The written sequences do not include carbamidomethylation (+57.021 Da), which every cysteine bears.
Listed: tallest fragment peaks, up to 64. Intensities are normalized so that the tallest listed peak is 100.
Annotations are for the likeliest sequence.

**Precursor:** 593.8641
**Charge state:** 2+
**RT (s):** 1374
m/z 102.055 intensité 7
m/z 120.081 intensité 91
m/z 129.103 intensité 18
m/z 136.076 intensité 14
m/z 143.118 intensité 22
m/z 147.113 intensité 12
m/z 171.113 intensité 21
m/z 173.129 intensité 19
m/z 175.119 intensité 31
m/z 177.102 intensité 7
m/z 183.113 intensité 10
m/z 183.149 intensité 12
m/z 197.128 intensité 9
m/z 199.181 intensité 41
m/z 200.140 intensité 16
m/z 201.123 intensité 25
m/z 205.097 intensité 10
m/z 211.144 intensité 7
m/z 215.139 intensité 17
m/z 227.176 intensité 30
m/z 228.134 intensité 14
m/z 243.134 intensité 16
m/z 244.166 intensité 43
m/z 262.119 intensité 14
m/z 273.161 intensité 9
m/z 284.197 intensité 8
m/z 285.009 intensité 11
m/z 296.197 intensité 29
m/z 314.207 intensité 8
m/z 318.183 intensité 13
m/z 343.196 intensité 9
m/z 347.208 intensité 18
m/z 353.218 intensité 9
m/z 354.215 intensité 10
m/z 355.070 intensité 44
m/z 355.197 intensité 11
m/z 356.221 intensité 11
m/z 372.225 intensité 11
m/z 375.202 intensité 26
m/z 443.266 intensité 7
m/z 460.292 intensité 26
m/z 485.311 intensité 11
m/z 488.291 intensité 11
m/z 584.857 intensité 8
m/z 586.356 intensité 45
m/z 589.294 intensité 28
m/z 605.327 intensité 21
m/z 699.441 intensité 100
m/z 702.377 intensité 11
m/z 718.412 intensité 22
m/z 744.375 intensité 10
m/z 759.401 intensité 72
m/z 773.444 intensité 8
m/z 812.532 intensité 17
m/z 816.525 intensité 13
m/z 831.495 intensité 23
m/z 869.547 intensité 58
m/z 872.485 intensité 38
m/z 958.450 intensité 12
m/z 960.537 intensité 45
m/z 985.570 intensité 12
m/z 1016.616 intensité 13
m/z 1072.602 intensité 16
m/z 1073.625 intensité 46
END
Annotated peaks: 147.113 is y1 +K, 244.166 is y2 +P, 372.225 is y3 +Q, 485.311 is y4 +L, 586.356 is y5 +T, 699.441 is y6 +I, 812.532 is y7 +I, 869.547 is y8 +G, 1016.616 is y9 +F, 171.113 is b2 +LG, 318.183 is b3 +F, 375.202 is b4 +G, 488.291 is b5 +I, 129.103 is y1-18, 354.215 is y3-18, 355.197 is y3-17, 143.118 is a2, 347.208 is a4, 460.292 is a5, 584.857 is parent-18^2, 262.119 is int. GFG, 284.197 is int. GII, 343.196 is int. TLQ, 120.081 is F immonium
Candidate: LGFGIITLQPK
Chance of being right: 99%
Elemental formula: C57H95N13O14
Precursor error: +1.3 ppm
Intensity explained: 44%
Cleavages seen: 9 of 10
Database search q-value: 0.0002
Measured neutral mass: 1185.714 Da
Order not fixed by the main ion series: L1-G2

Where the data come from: Derived from Vibrio cholerae O1 biovar El Tor str. N16961. Cells lysed by French Press, membranes pelleted by ultracentrifugation, SDS-PAGE gel cut into 10 bands, in-gel trypsin digestion, nanoLC-MS/MS on Orbitrap Fusion Lumos, data-dependent acquisition. Proteolytic enzyme: trypsin. Note that the instrument was Orbitrap Fusion Lumos.